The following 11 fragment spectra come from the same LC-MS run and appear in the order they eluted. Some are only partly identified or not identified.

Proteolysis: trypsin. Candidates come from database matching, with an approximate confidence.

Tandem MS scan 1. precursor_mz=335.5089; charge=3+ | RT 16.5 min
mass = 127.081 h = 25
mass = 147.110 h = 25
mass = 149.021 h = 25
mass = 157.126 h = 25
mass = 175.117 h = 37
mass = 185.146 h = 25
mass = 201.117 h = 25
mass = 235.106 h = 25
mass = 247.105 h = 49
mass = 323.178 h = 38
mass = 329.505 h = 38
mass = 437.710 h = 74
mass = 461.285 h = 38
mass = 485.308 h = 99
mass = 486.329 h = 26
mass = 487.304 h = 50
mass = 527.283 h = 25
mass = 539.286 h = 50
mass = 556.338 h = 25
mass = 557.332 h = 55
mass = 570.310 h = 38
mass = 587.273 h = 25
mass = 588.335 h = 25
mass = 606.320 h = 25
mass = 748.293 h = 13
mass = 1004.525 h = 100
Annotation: -
Peptide: unidentified

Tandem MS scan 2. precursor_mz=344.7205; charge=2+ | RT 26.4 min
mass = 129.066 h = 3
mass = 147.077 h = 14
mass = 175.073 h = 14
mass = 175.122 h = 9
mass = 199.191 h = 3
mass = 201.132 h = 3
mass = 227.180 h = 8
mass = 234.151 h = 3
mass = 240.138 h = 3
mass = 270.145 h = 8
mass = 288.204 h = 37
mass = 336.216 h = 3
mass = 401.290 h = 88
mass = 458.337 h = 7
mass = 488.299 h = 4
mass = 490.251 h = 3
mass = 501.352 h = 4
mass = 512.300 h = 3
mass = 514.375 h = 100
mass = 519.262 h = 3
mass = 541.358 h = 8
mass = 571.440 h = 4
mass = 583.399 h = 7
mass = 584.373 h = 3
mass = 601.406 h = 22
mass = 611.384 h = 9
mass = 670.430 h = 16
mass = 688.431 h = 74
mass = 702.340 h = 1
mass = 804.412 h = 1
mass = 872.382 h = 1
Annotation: -
Peptide: unassigned

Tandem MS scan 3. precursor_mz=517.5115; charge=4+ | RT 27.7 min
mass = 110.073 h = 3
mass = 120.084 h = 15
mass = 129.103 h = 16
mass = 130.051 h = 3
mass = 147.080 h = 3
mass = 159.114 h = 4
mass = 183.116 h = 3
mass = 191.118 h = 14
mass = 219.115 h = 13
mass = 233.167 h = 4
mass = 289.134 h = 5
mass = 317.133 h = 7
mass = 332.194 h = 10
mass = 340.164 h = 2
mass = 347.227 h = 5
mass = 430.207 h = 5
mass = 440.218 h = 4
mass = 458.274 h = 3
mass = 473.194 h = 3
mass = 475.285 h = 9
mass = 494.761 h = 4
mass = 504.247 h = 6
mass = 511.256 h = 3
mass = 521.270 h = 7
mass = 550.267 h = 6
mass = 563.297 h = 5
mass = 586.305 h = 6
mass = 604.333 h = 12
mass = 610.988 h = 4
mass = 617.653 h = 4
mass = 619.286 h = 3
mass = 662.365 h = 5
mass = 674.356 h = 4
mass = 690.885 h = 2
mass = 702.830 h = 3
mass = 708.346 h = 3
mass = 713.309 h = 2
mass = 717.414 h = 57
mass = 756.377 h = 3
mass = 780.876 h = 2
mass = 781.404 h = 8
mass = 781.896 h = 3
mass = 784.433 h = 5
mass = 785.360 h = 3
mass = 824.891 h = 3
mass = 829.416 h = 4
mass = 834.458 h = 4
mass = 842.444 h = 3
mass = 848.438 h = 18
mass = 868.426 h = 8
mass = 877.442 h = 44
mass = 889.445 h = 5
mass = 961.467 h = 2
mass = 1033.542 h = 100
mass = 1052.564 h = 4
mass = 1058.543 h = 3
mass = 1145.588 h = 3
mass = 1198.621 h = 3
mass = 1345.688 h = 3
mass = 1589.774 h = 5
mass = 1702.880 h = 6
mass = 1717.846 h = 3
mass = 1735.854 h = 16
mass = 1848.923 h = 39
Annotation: -
Peptide: no reliable match

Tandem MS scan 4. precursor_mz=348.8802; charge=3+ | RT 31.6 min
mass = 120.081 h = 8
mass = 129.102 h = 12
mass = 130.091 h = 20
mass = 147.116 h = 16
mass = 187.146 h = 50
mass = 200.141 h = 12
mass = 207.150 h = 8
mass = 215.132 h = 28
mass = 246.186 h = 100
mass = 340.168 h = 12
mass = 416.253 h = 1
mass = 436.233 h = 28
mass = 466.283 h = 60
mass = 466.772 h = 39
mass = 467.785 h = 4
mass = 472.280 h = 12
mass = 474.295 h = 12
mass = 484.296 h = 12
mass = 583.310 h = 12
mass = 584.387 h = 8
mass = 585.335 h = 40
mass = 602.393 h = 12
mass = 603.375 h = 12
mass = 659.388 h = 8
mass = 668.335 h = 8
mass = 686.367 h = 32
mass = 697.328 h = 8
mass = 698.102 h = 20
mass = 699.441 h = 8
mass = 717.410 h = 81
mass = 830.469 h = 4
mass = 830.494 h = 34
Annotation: 129.10 is y1-H2O; 147.12 is y1; 187.15 is a2; 246.19 is y2; 466.28 is y8++; 474.30 is y4; 584.39 is y5-H2O; 602.39 is y5; 717.41 is y6; 830.49 is y7
Peptide: LTLDKLDVK
Posterior probability: 0.98
Modified residues: none; Elemental formula: C47H85N11O15; Backbone bonds with an ion: 7 of 8; Residues whose order the peaks leave open: L6-D7

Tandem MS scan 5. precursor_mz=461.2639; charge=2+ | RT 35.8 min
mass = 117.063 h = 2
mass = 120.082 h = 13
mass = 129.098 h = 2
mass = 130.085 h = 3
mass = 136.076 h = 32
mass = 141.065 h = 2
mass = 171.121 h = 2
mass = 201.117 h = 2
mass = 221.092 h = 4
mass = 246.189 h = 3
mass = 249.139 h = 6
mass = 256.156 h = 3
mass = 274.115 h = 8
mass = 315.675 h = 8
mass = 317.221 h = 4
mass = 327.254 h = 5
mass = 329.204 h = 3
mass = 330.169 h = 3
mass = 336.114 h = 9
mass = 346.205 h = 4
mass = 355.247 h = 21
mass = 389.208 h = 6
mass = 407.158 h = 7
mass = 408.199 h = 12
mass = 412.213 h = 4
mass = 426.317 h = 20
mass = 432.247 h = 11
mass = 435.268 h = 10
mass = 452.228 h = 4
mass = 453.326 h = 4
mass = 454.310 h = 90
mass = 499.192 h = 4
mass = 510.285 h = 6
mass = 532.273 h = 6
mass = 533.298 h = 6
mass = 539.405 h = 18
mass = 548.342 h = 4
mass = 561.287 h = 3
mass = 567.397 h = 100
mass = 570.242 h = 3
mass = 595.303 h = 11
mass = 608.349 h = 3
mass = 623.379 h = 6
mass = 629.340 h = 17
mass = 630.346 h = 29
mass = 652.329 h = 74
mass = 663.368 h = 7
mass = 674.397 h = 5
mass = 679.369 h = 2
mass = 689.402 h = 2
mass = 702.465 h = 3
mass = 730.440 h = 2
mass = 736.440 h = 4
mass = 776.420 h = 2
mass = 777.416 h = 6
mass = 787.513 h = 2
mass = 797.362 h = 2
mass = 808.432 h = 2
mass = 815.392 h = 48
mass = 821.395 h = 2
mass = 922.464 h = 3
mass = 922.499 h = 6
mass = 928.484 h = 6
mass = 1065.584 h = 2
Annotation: -
Peptide: unidentified

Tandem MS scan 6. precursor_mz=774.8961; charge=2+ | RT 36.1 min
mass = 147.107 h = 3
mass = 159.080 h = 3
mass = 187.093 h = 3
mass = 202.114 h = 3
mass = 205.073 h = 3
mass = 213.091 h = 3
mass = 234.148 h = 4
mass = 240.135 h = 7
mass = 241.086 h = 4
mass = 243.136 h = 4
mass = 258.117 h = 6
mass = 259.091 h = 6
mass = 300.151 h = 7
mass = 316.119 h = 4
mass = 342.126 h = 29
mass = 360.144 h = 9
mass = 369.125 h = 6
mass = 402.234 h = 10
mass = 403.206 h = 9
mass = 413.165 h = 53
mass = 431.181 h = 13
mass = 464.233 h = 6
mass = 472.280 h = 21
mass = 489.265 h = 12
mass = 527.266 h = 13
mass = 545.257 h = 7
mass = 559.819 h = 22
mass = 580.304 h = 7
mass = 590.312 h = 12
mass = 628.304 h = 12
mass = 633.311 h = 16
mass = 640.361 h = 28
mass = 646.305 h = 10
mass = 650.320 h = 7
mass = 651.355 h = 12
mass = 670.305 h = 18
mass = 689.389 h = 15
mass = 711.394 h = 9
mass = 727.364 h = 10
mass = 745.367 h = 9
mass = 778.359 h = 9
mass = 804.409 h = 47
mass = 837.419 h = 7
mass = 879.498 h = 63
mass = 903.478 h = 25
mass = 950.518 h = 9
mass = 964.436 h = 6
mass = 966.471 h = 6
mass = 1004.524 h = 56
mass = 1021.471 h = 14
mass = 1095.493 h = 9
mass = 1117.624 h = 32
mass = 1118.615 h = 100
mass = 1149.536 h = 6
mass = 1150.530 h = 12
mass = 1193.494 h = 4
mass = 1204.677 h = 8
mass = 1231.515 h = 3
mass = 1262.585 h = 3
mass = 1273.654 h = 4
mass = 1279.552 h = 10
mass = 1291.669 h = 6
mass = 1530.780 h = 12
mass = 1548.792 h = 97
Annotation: 234.15 is y2; 402.23 is y4; 489.27 is y5; 545.26 is b6; 590.31 is y6; 646.31 is b7; 689.39 is y7; 727.36 is b8-H2O; 745.37 is b8; 804.41 is y8; 903.48 is y9; 1004.52 is y10; 1117.62 is y11; 1273.65 is y13-H2O; 1291.67 is y13
Peptide: ADASSLTVDVTSPASK
Posterior probability: 0.90
Modified residues: none; Elemental formula: C64H109N17O27; Backbone bonds with an ion: 10 of 15; Residues whose order the peaks leave open: A1-A3, P13-A14, S15-K16

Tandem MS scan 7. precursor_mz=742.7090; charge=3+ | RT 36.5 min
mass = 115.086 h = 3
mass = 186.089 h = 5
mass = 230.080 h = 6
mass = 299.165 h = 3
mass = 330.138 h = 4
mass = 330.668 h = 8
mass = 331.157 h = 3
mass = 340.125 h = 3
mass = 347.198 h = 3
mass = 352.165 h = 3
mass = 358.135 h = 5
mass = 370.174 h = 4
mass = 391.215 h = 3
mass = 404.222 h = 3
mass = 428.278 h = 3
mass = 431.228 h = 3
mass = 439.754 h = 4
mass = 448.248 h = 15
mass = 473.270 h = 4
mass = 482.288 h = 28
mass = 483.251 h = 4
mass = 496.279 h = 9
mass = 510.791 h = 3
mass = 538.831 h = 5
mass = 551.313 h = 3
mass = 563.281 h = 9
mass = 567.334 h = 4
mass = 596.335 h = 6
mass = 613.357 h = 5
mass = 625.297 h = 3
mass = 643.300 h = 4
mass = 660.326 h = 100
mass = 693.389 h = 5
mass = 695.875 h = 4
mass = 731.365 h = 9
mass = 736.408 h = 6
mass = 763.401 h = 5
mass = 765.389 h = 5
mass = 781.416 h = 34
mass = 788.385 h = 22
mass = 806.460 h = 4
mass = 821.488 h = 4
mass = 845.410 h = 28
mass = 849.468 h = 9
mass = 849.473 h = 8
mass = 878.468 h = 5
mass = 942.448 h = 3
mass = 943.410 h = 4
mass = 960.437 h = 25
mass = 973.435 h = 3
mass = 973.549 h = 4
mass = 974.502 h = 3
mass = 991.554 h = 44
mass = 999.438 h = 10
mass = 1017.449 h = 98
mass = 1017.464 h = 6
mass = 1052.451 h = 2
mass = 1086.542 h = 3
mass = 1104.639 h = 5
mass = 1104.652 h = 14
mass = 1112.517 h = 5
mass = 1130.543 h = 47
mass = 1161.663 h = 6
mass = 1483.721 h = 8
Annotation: -
Peptide: not identified

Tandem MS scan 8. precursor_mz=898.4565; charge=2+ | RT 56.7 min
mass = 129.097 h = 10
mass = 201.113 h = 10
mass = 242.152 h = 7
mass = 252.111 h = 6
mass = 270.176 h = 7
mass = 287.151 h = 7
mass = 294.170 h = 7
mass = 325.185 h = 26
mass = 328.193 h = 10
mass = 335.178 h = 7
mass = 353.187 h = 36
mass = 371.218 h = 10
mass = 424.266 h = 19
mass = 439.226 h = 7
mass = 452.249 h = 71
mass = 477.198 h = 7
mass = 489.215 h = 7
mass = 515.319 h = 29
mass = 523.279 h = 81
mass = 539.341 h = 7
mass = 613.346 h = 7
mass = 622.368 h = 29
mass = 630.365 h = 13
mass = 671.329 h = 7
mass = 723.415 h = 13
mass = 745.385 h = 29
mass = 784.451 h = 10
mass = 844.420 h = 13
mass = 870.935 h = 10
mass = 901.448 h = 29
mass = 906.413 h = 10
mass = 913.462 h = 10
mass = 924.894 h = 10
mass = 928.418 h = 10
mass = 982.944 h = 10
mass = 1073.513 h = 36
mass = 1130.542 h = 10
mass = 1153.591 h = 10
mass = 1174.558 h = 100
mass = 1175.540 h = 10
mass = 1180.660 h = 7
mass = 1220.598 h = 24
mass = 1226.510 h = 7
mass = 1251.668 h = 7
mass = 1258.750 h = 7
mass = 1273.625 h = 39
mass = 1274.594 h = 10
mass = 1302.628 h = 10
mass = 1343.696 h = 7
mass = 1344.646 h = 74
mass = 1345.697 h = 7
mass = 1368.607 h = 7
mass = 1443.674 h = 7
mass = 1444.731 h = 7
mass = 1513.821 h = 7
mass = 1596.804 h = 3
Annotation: -
Peptide: no confident match

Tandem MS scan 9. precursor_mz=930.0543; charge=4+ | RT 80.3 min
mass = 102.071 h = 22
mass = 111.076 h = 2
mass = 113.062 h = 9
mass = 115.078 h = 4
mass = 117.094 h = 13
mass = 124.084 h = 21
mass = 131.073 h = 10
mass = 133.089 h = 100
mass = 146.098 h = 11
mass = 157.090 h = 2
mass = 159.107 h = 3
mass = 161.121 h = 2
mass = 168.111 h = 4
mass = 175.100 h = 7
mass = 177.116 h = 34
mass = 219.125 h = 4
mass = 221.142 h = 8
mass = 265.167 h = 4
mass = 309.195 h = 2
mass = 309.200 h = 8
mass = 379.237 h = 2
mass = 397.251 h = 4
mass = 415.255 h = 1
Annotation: -
Peptide: unidentified

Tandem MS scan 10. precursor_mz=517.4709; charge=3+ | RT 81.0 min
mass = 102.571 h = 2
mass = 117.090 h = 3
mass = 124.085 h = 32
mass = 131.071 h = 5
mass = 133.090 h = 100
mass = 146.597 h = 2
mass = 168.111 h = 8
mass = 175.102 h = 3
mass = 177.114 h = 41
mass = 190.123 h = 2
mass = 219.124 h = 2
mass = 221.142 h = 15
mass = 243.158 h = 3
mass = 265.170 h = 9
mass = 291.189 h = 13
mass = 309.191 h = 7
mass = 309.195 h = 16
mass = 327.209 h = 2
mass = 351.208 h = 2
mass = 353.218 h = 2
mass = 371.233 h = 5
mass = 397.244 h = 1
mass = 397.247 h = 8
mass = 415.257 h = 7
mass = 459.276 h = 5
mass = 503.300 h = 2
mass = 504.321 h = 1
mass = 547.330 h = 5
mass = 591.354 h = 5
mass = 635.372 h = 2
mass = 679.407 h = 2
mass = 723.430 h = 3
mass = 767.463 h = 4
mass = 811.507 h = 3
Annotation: -
Peptide: no reliable match

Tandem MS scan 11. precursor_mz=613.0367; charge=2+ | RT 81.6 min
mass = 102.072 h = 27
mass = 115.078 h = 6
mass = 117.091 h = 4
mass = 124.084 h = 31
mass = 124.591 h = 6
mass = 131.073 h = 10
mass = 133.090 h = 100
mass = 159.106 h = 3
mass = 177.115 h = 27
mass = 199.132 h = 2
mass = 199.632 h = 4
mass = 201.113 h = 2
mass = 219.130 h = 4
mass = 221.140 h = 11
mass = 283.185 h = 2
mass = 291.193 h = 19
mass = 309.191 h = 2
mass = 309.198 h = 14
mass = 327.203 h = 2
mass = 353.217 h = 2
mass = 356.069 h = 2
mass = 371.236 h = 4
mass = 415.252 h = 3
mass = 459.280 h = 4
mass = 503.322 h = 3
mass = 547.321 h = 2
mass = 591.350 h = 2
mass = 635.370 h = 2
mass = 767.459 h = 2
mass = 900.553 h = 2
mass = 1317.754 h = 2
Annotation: -
Peptide: no peptide assigned